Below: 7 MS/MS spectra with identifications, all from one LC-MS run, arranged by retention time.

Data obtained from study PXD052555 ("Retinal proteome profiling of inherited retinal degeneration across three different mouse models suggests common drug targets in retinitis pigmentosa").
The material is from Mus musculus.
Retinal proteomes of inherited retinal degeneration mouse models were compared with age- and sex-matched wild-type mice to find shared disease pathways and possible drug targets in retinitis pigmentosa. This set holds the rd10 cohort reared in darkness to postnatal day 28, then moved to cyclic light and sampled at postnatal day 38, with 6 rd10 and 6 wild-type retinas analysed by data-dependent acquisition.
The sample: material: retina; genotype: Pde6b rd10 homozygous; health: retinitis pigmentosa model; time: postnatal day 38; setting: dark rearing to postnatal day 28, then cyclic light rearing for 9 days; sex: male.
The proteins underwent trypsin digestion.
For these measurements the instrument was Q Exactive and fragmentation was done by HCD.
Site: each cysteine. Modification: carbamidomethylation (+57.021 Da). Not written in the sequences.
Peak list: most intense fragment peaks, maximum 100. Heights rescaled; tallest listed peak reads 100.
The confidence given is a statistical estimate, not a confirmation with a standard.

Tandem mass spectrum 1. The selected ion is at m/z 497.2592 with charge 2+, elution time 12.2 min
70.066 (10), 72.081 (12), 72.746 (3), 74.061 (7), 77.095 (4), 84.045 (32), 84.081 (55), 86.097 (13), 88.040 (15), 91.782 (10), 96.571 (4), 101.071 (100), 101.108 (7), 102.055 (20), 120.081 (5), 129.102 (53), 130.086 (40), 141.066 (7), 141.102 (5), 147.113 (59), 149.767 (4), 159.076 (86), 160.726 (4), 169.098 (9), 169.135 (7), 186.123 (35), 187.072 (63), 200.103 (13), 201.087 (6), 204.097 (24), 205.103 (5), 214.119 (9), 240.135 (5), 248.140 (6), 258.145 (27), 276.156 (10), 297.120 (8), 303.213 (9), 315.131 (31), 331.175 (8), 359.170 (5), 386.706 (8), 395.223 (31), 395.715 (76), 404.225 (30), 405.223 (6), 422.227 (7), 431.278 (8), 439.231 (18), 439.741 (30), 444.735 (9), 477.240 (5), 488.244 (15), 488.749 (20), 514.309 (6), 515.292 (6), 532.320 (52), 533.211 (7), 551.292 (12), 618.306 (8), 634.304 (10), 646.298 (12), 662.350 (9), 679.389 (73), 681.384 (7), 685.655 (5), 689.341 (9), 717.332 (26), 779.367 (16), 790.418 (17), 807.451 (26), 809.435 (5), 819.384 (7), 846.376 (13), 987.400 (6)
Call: DAQFTQRK (confidence 99%)
Annotated peaks: y1 +K = 147.11, y2 +R = 303.21, y3 +Q = 431.28, y4 +T = 532.32, y5 +F = 679.39, y6 +Q = 807.45, y6^2 = 404.23, y7^2 +A = 439.74, b2 +DA = 187.07, b3 +Q = 315.13, y1-H2O = 129.10, y1-NH3 = 130.09, y4-H2O = 514.31, y4-NH3 = 515.29, y6-NH3 = 790.42, y6-H2O^2 = 395.22, y6-NH3^2 = 395.72, b3-H2O = 297.12, a1 = 88.04, a2 = 159.08, precursor-NH3^2 = 488.75, AQ internal = 200.10, T immonium = 74.06, Q-NH3 immonium = 84.05, K-NH3 immonium = 84.08, Q immonium = 101.07, K immonium = 101.11, F immonium = 120.08

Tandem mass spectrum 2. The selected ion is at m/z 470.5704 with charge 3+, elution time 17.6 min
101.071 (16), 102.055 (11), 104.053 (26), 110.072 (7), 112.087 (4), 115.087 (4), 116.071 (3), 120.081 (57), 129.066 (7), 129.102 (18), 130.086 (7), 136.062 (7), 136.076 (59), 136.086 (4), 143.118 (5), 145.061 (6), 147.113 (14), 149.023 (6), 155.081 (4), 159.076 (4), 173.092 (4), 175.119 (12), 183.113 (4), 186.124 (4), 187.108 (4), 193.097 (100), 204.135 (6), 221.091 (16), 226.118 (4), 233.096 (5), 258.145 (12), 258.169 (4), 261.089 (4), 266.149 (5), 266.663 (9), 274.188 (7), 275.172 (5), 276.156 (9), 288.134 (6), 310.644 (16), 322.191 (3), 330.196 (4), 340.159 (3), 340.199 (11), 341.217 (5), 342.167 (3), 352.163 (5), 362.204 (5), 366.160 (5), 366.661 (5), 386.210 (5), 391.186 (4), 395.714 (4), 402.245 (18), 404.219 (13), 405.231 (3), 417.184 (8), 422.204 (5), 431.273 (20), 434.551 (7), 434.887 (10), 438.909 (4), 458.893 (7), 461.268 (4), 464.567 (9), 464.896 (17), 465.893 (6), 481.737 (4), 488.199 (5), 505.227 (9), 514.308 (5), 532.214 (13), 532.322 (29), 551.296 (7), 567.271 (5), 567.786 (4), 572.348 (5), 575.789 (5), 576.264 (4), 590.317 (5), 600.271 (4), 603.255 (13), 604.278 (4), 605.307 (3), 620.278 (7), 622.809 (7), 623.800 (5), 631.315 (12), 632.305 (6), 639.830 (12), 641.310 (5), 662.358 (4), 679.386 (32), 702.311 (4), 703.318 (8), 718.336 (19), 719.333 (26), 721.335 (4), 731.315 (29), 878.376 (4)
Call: MERDAQFTQRK (confidence 99%)
Annotated peaks: y1 +K = 147.11, y3 +QR = 431.27, y4 +T = 532.32, y4^2 = 266.66, y5 +F = 679.39, y5^2 = 340.20, y10^2 = 639.83, b2 +ME = 261.09, b3 +R = 417.18, b4 +D = 532.21, b5 +A = 603.26, b6 +Q = 731.32, b6^2 = 366.16, b7 +F = 878.38, b10^2 +TQR = 632.31, y1-H2O = 129.10, y1-NH3 = 130.09, y4-H2O = 514.31, y5-NH3 = 662.36, y6-NH3^2 = 395.71, y10-NH3^2 = 631.32, a2 = 233.10, a6 = 703.32, precursor-H2O^3 = 464.57, precursor-NH3^3 = 464.90, Q immonium = 101.07, E immonium = 102.06, M immonium = 104.05, R-NH3 immonium = 112.09, F immonium = 120.08

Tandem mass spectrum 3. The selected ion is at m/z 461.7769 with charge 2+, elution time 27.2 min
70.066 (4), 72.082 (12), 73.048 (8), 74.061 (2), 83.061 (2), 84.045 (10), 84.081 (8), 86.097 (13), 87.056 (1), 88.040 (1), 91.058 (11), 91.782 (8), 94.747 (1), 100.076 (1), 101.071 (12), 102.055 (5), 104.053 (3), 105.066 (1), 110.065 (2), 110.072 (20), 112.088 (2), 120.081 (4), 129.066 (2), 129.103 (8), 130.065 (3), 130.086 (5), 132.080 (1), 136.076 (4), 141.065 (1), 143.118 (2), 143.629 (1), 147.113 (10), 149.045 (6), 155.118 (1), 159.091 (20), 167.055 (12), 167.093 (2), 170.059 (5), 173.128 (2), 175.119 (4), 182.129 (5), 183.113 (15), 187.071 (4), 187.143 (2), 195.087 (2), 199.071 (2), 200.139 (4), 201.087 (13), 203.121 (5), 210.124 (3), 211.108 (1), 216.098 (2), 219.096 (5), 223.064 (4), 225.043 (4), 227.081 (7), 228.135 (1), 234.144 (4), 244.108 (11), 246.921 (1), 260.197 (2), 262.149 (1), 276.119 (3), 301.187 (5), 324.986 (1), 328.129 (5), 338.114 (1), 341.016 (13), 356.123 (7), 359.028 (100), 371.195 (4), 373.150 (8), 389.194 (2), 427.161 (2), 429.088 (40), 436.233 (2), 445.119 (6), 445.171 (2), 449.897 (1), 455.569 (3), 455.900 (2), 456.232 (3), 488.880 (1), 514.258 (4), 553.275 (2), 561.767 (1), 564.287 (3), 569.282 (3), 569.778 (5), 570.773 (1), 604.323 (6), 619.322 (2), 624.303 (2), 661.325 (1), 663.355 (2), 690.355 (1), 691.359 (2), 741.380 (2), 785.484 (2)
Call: HGIQQVLK (confidence 90%)
Annotated peaks: y1 +K = 147.11, y2 +L = 260.20, y7 = 785.48, b2 +HG = 195.09, b4 +IQ = 436.23, b5 +Q = 564.29, b6 +V = 663.36, y1-H2O = 129.10, y1-NH3 = 130.09, a2 = 167.09, V immonium = 72.08, Q-NH3 immonium = 84.05, K-NH3 immonium = 84.08, L/I immonium = 86.10, Q immonium = 101.07, H immonium = 110.07

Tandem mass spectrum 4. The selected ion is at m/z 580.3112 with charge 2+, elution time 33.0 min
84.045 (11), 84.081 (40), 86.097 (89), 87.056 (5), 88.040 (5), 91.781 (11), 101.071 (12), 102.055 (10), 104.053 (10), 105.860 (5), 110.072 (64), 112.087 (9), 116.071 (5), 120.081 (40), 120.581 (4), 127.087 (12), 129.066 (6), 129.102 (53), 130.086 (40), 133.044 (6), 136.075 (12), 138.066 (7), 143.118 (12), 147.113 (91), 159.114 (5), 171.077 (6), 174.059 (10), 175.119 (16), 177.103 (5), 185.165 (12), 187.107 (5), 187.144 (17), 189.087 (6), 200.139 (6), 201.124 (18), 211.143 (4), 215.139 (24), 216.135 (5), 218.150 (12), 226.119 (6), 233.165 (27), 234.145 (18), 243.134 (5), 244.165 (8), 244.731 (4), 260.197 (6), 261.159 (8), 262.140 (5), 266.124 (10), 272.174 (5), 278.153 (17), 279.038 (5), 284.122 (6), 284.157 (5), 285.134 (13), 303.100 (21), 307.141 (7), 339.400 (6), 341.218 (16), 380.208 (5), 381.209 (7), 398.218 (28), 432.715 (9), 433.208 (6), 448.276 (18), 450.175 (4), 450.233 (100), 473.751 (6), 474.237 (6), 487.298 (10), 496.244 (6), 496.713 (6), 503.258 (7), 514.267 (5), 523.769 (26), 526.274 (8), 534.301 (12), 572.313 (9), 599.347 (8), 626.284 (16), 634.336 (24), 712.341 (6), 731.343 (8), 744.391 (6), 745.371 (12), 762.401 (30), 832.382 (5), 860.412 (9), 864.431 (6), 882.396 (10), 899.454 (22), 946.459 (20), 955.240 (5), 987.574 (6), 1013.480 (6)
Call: IFHQADTSLK (confidence 99%)
Annotated peaks: y1 +K = 147.11, y2 +L = 260.20, y4 +TS = 448.28, y6 +AD = 634.34, y7 +Q = 762.40, y8 +H = 899.45, y8^2 = 450.23, y9^2 +F = 523.77, b2 +IF = 261.16, b3 +H = 398.22, b4 +Q = 526.27, b6 +AD = 712.34, y1-H2O = 129.10, y1-NH3 = 130.09, y7-H2O = 744.39, y7-NH3 = 745.37, b3-H2O = 380.21, a2 = 233.17, TS-H2O internal = 171.08, TS internal = 189.09, SL internal = 201.12, HQ internal = 266.12, FH internal = 285.13, Q-NH3 immonium = 84.05, K-NH3 immonium = 84.08, L/I immonium = 86.10, D immonium = 88.04, Q immonium = 101.07, H immonium = 110.07, F immonium = 120.08

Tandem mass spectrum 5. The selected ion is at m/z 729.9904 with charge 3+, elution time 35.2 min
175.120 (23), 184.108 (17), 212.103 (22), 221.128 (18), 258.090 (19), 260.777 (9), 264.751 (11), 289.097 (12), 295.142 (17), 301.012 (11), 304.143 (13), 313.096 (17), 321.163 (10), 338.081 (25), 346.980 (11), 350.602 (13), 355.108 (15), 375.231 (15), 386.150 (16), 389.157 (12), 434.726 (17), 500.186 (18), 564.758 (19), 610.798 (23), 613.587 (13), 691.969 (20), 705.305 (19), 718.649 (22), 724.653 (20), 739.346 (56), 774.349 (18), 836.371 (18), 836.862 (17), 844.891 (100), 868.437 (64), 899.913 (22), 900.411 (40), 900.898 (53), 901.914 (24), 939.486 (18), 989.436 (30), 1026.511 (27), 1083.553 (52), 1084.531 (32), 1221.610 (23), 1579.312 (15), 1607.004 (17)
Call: NPCQPNPCHGSAPCHVLSR (confidence 99%)
Annotated peaks: y1 +R = 175.12, y3 +LS = 375.23, y7 = 868.44, y7^2 = 434.73, y8 +A = 939.49, y9 +S = 1026.51, y10 +G = 1083.55, y11^2 +H = 610.80, y13^2 +PC = 739.35, y15^2 +PN = 844.89, b2 +NP = 212.10, b4 +CQ = 500.19, y15-NH3^2 = 836.37, y16-H2O^2 = 899.91, y16-NH3^2 = 900.41, b3-NH3 = 355.11, a2 = 184.11, PC internal = 258.09, CQ internal = 289.10, PCQ internal = 386.15

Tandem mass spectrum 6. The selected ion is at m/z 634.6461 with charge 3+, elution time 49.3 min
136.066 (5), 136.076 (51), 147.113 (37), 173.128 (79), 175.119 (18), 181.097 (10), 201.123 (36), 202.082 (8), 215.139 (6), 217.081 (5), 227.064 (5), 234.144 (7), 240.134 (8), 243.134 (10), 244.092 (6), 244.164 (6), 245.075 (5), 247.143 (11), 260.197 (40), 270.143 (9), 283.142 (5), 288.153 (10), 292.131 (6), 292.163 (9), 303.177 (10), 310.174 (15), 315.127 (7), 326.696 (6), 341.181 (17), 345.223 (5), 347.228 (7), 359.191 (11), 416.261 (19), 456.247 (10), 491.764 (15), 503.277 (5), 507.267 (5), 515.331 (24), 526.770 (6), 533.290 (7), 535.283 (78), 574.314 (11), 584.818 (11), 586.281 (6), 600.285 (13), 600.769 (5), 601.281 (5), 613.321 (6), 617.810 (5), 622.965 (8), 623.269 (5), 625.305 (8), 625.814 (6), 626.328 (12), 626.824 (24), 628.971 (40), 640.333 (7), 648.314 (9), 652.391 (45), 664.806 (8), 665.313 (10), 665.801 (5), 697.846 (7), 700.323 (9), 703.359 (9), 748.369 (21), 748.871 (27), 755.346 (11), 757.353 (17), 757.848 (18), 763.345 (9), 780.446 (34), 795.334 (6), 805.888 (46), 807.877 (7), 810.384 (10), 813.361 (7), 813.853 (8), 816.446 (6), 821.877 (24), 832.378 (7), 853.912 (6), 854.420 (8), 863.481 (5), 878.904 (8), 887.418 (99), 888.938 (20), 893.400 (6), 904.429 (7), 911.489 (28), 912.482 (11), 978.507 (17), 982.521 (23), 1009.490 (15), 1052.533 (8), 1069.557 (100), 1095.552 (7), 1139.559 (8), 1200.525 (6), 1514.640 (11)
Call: KYDTDRSGYIEANELK (confidence 99%)
Annotated peaks: y1 +K = 147.11, y2 +L = 260.20, y4 +NE = 503.28, y5 +A = 574.31, y6 +E = 703.36, y7 +I = 816.45, y11^2 = 640.33, y12^2 +D = 697.85, y13^2 +T = 748.37, y14^2 +D = 805.89, y15^2 +Y = 887.42, b2 +KY = 292.16, b5 +DTD = 623.27, b10^2 = 600.29, b11^2 +E = 664.81, b12^2 +A = 700.32, b13^2 +N = 757.35, b14^2 +E = 821.88, y15-NH3^2 = 878.90, b14-NH3^2 = 813.36, precursor-NH3^3 = 628.97, EAN internal = 315.13, Y immonium = 136.08, b11^2 iso1 = 665.31, y13^2 iso1 = 748.87, b13^2 iso1 = 757.85
Likely also present: TVSAMQHVLQR (2+, m/z 635.34): y1 = 175.12, b2 = 201.12, b3 = 288.15, y2 = 303.18, b4 = 359.19, y3 = 416.26, y4 = 515.33, y5 = 652.39, b7 = 755.35, y6 = 780.45, b8 = 854.42, y7 = 911.49, y8 = 982.52, y9 = 1069.56, b10 = 1095.55

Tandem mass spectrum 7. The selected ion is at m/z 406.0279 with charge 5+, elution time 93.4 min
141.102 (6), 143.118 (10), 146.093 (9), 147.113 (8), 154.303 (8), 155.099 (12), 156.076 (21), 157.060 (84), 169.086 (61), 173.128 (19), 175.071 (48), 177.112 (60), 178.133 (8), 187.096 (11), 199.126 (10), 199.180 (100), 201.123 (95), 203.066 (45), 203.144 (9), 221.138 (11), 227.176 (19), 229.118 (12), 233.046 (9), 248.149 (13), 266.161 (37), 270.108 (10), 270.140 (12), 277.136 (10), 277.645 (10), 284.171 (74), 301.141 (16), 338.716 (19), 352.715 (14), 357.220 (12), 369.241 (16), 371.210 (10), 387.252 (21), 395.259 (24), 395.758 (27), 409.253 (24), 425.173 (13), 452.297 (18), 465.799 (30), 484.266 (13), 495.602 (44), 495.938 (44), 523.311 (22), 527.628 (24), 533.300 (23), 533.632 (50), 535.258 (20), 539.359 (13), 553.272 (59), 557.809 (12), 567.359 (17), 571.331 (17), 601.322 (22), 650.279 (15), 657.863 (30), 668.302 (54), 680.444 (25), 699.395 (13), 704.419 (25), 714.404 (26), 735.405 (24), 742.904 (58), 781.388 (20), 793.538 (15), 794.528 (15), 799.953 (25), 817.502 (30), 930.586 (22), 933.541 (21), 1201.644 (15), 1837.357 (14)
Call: SDILLSLRPLHIDGPDHK (confidence 99%)
Annotated peaks: y1 +K = 147.11, y2 +H = 284.17, y5 +GPD = 553.27, y5^2 = 277.14, y6 +D = 668.30, y7 +I = 781.39, y12^2 = 699.40, y13^2 +S = 742.90, y13^3 = 495.60, y14^3 +L = 533.30, b2 +SD = 203.07, y2-H2O = 266.16, y5-H2O = 535.26, y6-H2O = 650.28, a2 = 175.07, DGP internal = 270.11, y13^3 iso1 = 495.94